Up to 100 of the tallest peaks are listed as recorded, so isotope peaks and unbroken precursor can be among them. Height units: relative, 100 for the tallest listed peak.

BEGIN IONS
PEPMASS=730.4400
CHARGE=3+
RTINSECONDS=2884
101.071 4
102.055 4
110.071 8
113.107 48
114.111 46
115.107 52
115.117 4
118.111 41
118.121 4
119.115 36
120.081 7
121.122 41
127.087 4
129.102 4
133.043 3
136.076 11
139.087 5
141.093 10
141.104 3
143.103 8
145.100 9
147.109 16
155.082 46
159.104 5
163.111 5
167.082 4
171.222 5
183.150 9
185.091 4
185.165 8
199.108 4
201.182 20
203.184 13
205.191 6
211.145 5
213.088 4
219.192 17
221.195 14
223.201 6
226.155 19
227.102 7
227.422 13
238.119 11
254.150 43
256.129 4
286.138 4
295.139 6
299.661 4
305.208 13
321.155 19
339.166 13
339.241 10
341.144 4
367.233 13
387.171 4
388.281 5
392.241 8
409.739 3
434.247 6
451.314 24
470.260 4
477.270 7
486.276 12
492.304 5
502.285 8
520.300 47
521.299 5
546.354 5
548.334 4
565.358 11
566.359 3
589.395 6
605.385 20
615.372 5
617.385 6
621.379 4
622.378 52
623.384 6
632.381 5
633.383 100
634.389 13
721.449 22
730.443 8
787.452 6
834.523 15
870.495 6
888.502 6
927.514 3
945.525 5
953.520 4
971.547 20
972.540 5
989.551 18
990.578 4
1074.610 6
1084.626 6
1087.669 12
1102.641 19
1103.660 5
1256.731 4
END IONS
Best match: (itraq8)-SQIPGTTLPGVLVGNK(itraq8)
Posterior probability: 0.99
Also possible: none found
Modified residues: an iTRAQ 8-plex tag on the N-terminus and an iTRAQ 8-plex tag on K16 | Chemical formula: C84[13C]14H169N25[15N]2O28 | Cleavages seen: 12 of 15 | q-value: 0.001 | Source protein: Intraflagellar transport 27 (IFT27, A0A8C2NGW9) | Residues: 109-124 | Species: Capra hircus | Neutral mass: 2188.298 Da
Ion assignments:
  451.314 y1
  565.358 y2
  622.378 y3
  721.449 y4
  834.523 y5
  1087.669 y8
  392.241 b1
  520.300 b2
  633.383 b3
  787.452 b5
  888.502 b6
  989.551 b7
  1102.641 b8
  548.334 y2-NH3
  502.285 b2-H2O
  615.372 b3-H2O
  870.495 b6-H2O
  971.547 b7-H2O
  1084.626 b8-H2O
  492.304 a2
  605.385 a3
  127.087 PG-CO internal
  155.082 PG internal
  238.119 PGT-H2O internal
  254.150 PGV internal
  256.129 PGT internal
  367.233 LPGV internal
  470.260 PGTTL internal
  101.071 Imm-Q
  305.208 whole tag
  113.107 reporter
  114.111 reporter
  115.107 reporter
  115.117 reporter
  118.111 reporter
  118.121 reporter
  119.115 reporter
  121.122 reporter
  521.299 b2 13C
  566.359 y2 13C
  623.384 y3 13C
  634.389 b3 13C

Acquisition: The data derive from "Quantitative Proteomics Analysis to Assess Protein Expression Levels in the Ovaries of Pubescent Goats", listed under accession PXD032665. Sample source (organism): Capra hircus. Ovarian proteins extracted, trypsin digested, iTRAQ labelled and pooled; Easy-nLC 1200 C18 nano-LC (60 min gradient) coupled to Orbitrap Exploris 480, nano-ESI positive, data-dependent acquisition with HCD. The sample: strain: Anhui white goat; material: ovary; itraq mix: prepubertal and pubertal ovaries. Digestion of the proteins employed trypsin.